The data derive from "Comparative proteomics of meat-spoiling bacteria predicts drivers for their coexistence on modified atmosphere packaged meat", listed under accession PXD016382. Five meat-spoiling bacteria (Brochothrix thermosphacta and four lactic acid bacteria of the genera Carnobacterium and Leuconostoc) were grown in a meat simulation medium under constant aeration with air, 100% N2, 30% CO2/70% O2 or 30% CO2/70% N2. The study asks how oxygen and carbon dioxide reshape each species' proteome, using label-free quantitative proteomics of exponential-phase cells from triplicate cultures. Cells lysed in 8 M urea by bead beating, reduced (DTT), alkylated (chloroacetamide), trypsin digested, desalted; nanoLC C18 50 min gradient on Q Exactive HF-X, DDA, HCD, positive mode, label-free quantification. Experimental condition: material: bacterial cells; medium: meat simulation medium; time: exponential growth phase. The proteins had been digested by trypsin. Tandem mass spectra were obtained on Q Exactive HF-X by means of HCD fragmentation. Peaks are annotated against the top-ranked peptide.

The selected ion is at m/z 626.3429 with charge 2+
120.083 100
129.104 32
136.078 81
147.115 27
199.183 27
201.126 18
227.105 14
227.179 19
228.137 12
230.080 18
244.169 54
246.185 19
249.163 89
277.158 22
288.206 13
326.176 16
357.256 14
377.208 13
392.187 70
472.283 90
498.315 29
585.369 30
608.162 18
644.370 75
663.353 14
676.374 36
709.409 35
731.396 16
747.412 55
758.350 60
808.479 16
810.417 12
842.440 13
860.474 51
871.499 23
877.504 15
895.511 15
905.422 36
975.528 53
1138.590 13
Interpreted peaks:
147.115: y1+ +K
246.185: y2+ +V
472.283: y4+ +PE
676.374: y6+ +GF
747.412: y7+ +A
975.528: y9+ +DI
1138.590: y10+ +Y
277.158: b2+ +IY
392.187: b3+ +D
129.104: y1-H2O+
249.163: a2+
227.105: internal PE
326.176: internal PEV
120.083: F immonium
136.078: Y immonium
Possible sequences:
  IYDIAGFPEVK - 99%
Mods: none
Formula: C60H90N12O17
Precursor error: +13.2 ppm
Cleavages seen: 8 of 10
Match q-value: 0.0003
Protein: Ferredoxin--NADP reductase (RAK27_00045, A0AAW9JNY8)
Residues: 55-65
Measured neutral mass: 1250.671 Da
Probable second peptide in the scan: KGVNVPNVSINLPGITEK/3 at m/z 627.04, with y3+ 377.208, y6+ 644.370, b7+ 709.409, b8+ 808.479, y8+ 871.499, b9+ 895.511